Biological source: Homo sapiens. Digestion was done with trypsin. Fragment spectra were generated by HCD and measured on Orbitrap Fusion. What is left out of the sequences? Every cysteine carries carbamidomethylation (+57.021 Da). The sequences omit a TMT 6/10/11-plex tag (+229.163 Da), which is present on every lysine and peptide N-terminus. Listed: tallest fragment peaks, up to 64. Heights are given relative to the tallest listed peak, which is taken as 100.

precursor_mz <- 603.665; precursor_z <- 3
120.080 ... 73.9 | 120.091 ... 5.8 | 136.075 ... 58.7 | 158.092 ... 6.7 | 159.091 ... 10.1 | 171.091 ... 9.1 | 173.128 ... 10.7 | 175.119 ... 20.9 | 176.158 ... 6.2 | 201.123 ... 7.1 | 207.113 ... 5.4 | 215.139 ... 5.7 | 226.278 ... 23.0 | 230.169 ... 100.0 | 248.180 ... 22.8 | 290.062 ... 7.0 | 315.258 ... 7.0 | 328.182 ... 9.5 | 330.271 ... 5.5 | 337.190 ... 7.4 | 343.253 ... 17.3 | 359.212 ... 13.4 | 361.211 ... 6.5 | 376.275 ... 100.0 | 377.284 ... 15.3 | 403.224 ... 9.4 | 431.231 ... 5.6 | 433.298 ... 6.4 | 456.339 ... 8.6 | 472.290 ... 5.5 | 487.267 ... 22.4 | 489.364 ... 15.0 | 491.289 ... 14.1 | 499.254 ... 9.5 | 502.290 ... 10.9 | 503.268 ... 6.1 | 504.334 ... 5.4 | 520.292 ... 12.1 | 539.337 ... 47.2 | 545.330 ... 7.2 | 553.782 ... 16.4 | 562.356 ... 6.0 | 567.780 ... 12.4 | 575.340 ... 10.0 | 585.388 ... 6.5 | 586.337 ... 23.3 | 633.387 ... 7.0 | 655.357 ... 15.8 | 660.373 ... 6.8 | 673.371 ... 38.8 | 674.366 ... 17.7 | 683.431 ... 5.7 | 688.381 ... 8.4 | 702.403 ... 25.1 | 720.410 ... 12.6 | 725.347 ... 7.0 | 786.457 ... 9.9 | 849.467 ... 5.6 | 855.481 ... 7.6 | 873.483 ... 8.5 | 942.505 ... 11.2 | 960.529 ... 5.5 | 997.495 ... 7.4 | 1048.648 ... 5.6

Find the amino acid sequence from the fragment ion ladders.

A precursor at m/z 603.665 with charge 3+ means a neutral mass of 1807.973 Da.

For the y series, read from the C-terminus and start from water plus a proton (19.018):
y1 376.275: +357.257 = K(+229.16)
y2 539.337: +163.062 = Y
y3 702.403: +163.066 = Y
y4 849.467: +147.064 = F
From the last y ion to the whole peptide (MH+): 959.51 = a stretch of undetermined residues

The b ladder begins at 1.007 (a proton) and is read from the N-terminus:
b1 359.212: +358.205 = E with the terminal +229.16
b2 487.267: +128.055 = Q
b3 586.337: +99.070 = V
b4 673.371: +87.034 = S
b5 786.457: +113.086 = L/I
b6 873.483: +87.026 = S
b7 960.529: +87.046 = S

Matched to EQVSISSFYYK, 1807.976 Da calc. The masses do not tell L from I, so that choice is not read from the ladders.

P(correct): 99%
Peaks accounted for: imm(F) at 120.08, imm(Y) at 136.08, internal SI-CO at 173.13, internal SI at 201.12, whole tag at 230.17, b1 at 359.21, y1 at 376.28, b2 at 487.27, y6-H2O²⁺ at 503.27, y2 at 539.34, b3 at 586.34, b4-H2O at 655.36, b4 at 673.37, y3 at 702.40, b5 at 786.46, y4 at 849.47, b6-H2O at 855.48, b6 at 873.48, b7-H2O at 942.51, b7 at 960.53